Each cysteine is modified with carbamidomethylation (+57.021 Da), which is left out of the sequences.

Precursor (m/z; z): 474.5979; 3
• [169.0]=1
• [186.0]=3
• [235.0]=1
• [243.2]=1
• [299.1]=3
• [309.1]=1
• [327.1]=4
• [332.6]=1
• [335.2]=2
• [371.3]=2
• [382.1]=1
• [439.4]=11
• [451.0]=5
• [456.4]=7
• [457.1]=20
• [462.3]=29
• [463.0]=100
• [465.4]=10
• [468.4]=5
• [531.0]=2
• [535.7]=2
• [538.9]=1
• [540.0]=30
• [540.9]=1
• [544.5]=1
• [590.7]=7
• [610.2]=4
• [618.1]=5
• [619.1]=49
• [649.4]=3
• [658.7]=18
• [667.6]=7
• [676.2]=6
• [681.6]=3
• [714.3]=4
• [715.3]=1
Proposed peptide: ANGTTVHVGIHPSK(+4), probability 99%
Chemical formula: C61H96[2H]4N20O19; Precursor error: -0.4 ppm; Backbone bonds with an ion: 6 of 13; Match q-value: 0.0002
Labelled peaks: 186.0 (b2), 327.1 (b4-17), 335.2 (y3), 371.3 (y7^2), 439.4 (y8^2), 451.0 (y13^3), 540.0 (y10^2), 619.1 (y12^2)

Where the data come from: The sample comes from Homo sapiens. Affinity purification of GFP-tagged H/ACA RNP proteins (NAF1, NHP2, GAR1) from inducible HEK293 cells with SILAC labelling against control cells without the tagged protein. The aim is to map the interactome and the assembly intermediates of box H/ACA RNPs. Sample details: strain: Flp-In T-REx 293; material: cells; time: 3 h induction. For digestion, trypsin was used. MS used: LTQ Orbitrap Elite. Low-resolution MS/MS; allow 0.5 m/z on fragment masses.